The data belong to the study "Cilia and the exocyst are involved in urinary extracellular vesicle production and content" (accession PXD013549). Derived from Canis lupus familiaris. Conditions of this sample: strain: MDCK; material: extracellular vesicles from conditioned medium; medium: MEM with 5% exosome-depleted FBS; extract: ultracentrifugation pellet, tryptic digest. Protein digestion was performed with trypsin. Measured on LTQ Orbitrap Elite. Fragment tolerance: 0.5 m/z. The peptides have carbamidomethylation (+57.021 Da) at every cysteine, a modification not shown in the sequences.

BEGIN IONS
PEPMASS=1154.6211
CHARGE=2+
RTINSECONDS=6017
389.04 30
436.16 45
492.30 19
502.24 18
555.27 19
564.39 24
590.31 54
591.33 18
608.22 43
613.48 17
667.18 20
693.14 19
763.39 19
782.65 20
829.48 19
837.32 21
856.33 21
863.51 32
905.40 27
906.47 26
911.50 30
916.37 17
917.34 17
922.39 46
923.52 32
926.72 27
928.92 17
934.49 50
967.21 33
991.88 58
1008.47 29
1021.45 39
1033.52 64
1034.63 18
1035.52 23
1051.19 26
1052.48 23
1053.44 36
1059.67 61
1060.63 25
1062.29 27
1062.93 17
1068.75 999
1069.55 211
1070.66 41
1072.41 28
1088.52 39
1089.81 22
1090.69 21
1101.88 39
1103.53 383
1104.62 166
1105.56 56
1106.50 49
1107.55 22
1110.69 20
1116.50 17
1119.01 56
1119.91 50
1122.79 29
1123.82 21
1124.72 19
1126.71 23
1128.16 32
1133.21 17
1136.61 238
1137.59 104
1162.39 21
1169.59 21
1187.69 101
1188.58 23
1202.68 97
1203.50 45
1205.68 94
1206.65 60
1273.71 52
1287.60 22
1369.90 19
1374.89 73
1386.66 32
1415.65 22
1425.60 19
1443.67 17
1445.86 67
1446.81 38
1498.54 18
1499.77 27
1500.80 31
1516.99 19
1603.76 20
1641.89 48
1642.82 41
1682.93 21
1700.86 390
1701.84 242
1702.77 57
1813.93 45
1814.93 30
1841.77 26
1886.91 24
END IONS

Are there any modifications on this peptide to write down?
No.

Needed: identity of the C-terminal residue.
K (lysine).

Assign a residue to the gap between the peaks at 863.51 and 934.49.
The step is 70.98; alanine (A) has residue mass 71.04 and matches it.

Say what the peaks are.
905.40	y8
1103.53	y10
1202.68	y11
1273.71	y12
1374.89	y13
1445.86	y14
1700.86	y17
1813.93	y18
1068.75	y22^2+
608.22	b7
863.51	b10
934.49	b11
1035.52	b12
1205.68	b14
1499.77	y15-NH3
1682.93	y17-H2O
590.31	b7-H2O
1088.52	b13-H2O
1187.69	b14-H2O
591.33	b7-H2O isotope
1104.62	y10 isotope
1188.58	b14-H2O isotope
1203.50	y11 isotope
1206.65	b14 isotope
1446.81	y14 isotope
1500.80	y15-NH3 isotope
1701.84	y17 isotope
1814.93	y18 isotope

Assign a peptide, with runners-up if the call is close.
- ATPGPALPSAATAVPTTSSQLIEK (confidence 0.99)

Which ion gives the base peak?
m/z 1068.75 represents y22^2+, namely the last 22 residues (PGPALPSAATAVPTTSSQLIEK), charge 2+.

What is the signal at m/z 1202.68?
m/z 1202.68 = y11; the last 11 residues (VPTTSSQLIEK), charge 1+.

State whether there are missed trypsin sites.
No missed cleavages.